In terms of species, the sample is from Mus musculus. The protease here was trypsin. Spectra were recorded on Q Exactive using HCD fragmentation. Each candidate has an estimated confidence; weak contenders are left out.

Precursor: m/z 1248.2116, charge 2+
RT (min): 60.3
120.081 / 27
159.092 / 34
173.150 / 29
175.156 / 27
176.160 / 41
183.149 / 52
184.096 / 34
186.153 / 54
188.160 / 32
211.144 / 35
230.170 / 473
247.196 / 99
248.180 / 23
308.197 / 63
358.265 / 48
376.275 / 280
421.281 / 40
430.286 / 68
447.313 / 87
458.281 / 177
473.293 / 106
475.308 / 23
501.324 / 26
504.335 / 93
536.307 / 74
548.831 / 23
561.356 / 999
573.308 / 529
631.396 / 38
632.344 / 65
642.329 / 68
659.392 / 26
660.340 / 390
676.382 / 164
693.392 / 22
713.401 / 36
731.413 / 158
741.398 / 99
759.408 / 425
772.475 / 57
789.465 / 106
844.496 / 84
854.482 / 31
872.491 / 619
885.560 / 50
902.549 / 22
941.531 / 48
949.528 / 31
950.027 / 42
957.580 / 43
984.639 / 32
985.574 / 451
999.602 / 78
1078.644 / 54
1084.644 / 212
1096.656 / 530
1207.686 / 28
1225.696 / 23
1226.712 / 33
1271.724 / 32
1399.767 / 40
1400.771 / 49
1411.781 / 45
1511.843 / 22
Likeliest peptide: (+229.16)-K(+100.02)DSVLLVWEPPIIDGGAK(+229.16)
Reliability: highly likely, 90%
Other possibilities: none
Modified residues: a TMT 6/10/11-plex tag on the N-terminus, succinylation on K1 and a TMT 6/10/11-plex tag on K18
Formula: C110[13C]8H189N23[15N]2O33
Monoisotopic mass: 2494.4089 Da
Intensity explained: 87%
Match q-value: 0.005
Protein: Titin (Ttn, A2ASS6)
Position in protein: 25918-25935
Protein's organism: Mus musculus
Observed mass: 2494.409 Da
Residues the ladder does not order: none
Fragment annotation: y1 376.275, y2 447.313, y3 504.335, y4 561.356, y5 676.382, y6 789.465, y7 902.549, y8 999.602, y9 1096.656, y9(2+) 548.831, y10 1225.696, y11 1411.781, b1 458.281, b2 573.308, b3 660.340, b4 759.408, b5 872.491, b6 985.574, b7 1084.644, b9 1399.767, y1-H2O 358.265, y9-H2O 1078.644, y10-H2O 1207.686, b3-H2O 642.329, b4-H2O 741.398, b5-H2O 854.482, a1 430.286, a3 632.344, a4 731.413, a5 844.496, a6 957.580, int. PI-CO 183.149, int. PI 211.144, int. PPI 308.197, int. PPII 421.281, int. PPIID 536.307, immonium W 159.092, tag ion 230.170, b9 13C 1400.771